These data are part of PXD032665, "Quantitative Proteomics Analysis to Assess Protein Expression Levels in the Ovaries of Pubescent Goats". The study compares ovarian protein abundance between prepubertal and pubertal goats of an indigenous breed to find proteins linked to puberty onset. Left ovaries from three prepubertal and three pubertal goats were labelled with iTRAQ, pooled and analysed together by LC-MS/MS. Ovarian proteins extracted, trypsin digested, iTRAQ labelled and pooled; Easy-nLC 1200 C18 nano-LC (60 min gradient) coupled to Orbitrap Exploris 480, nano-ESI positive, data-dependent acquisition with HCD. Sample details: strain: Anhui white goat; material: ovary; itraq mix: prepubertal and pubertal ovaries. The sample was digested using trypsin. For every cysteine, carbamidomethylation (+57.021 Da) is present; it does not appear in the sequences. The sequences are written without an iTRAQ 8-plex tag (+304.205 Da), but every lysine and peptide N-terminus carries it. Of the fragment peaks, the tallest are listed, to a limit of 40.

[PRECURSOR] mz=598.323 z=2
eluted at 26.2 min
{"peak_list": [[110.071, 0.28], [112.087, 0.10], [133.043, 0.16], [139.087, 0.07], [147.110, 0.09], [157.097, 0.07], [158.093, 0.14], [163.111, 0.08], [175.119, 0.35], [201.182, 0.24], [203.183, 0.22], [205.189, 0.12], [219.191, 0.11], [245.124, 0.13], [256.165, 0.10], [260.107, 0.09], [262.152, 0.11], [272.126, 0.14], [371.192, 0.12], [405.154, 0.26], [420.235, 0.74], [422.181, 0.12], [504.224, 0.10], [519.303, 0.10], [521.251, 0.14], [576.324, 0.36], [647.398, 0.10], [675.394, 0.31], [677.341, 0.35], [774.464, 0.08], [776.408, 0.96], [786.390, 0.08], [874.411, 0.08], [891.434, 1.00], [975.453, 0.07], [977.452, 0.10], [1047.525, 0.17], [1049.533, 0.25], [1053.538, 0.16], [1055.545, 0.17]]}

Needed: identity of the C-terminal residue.
Arginine, symbol R.

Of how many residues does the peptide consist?
Its length is 8 residues.

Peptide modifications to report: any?
No, nothing to report.

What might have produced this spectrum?
DVGVVCSR (confident)

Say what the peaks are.
imm R-NH3 (112.09) | imm C(cam) (133.04) | int VG (157.10) | y(1)-NH3+ (158.09) | y(1)+ (175.12) | y(2)-NH3+ (245.12) | int VGV (256.17) | int VC (260.11) | y(2)+ (262.15) | y(3)-NH3+ (405.15) | b(1)+ (420.24) | y(3)+ (422.18) | y(4)-NH3+ (504.22) | b(2)+ (519.30) | y(4)+ (521.25) | b(3)+ (576.32) | a(4)+ (647.40) | b(4)+ (675.39) | y(6)+ (677.34) | b(5)+ (774.46) | y(7)+ (776.41)

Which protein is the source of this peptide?
Scavenger receptor cysteine-rich type 1 protein M130 (A0A8C2N9V2), residues 641 to 648; it is shared, with other genes numbering 7.

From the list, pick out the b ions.
b1, b2, b3, b4 and b5.